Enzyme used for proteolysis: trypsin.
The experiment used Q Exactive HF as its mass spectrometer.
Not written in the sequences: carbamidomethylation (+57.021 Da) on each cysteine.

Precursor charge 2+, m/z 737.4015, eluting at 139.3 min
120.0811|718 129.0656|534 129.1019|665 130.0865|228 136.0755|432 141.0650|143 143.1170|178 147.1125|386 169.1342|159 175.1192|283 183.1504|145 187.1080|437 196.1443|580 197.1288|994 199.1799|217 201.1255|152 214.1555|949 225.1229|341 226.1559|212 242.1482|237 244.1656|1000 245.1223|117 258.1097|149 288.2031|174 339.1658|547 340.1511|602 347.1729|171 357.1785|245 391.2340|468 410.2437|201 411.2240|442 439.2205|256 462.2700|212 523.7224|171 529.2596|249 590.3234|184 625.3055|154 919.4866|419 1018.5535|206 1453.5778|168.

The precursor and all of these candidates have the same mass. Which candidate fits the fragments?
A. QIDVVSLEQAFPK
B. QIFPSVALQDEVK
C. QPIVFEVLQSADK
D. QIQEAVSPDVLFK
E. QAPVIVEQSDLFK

QIDVVSLEQAFPK (A). For the b and y ions, the match counts are 9 for A, 2 for B, 1 for C, 2 for D and 1 for E.

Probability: 0.99
Peak labels: 244.1656 = y2; 214.1555 = a2; 120.0811 = imm F; 129.1019 = y1-H2O; 340.1511 = b3-NH3; 339.1658 = b3-H2O; 391.2340 = y3; 187.1080 = int. VS; 919.4866 = y8; 147.1125 = y1; 225.1229 = b2-NH3; 439.2205 = b4-NH3; 357.1785 = b3; 242.1482 = b2; 130.0865 = y1-NH3; 226.1559 = y2-H2O; 462.2700 = y4; 1018.5535 = y9; 590.3234 = y5; 347.1729 = int. QAF; 258.1097 = int. EQ